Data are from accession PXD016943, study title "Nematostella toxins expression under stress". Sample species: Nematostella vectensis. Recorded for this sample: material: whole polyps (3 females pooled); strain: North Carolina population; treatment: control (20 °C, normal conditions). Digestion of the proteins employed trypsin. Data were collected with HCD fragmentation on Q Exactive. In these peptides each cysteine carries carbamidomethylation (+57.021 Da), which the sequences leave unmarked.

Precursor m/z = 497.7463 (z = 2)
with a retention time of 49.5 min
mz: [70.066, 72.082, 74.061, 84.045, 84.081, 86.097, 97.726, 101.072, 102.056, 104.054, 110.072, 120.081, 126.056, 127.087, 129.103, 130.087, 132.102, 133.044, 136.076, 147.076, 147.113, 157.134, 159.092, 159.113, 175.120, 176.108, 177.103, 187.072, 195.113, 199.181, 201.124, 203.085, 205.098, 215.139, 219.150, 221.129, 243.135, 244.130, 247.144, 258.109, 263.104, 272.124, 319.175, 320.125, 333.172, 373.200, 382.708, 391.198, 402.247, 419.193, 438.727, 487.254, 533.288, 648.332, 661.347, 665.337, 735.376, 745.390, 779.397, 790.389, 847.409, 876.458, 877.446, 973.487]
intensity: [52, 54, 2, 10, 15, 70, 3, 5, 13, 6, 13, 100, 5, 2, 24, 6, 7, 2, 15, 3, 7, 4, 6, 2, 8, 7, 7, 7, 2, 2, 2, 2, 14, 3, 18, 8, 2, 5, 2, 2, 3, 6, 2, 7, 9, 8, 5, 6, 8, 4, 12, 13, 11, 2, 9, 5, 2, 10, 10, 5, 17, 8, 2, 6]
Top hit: FGEQMNIR
ID confidence: secure, 99%
Calculated monoisotopic mass: 993.4702 Da
Matched intensity: 41%
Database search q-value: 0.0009
Protein: Ras-related protein Rab-35 (NEMVEDRAFT_v1g182353, A7RV85)
Protein positions: 138-145
Protein's organism: Nematostella vectensis
Measured neutral mass: 993.478 Da
Residues whose order the peaks leave open: N6-I7
What each peak is:
immonium E-18	84.05
immonium L/I	86.10
immonium Q	101.07
immonium E	102.06
immonium M	104.05
immonium F	120.08
y1	175.12
a2	177.10
b2	205.10
y3	402.25
y4	533.29
y5	661.35
y6	790.39
y7	847.41